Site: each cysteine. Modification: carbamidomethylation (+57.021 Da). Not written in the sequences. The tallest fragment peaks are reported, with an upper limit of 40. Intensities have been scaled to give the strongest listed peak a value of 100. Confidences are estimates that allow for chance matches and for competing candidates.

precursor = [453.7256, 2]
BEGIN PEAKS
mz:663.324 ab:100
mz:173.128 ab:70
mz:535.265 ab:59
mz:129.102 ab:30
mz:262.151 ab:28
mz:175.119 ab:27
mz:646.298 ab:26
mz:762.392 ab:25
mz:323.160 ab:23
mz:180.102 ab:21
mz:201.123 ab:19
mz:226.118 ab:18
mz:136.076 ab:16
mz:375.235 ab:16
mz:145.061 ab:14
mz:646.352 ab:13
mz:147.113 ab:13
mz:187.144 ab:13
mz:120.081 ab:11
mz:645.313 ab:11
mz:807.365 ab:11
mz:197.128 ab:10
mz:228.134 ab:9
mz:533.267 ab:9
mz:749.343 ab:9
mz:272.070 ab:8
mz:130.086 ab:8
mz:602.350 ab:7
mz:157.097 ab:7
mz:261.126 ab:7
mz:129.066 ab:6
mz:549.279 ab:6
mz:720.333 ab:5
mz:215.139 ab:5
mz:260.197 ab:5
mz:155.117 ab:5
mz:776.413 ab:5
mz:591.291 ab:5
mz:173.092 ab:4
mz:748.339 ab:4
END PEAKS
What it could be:
* (carb)-TVQCLSR | 0.90
Calculated mass: 905.4389 Da
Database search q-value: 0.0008
Organism: Homo sapiens
Measured neutral mass: 905.437 Da
Order not fixed by the main ion series: none
Annotation: 175.119 = y1 +R, 262.151 = y2 +S, 375.235 = y3 +L, 535.265 = y4 +C, 663.324 = y5 +Q, 762.392 = y6 +V, 145.061 = b1 +(carb)-T, 646.298 = y5-NH3, 323.160 = y5-H2O++, 226.118 = b2-H2O, 173.128 = LS-CO internal, 201.123 = LS internal, 228.134 = VQ internal

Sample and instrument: The sample is from Homo sapiens. Sample conditions: strain: LX-2; material: hepatic stellate cells (live-cell labeling); comparison: 10 µM DP-PT probe versus no-probe control. Protein cleavage by trypsin. Instrument and fragmentation method: Q Exactive, HCD.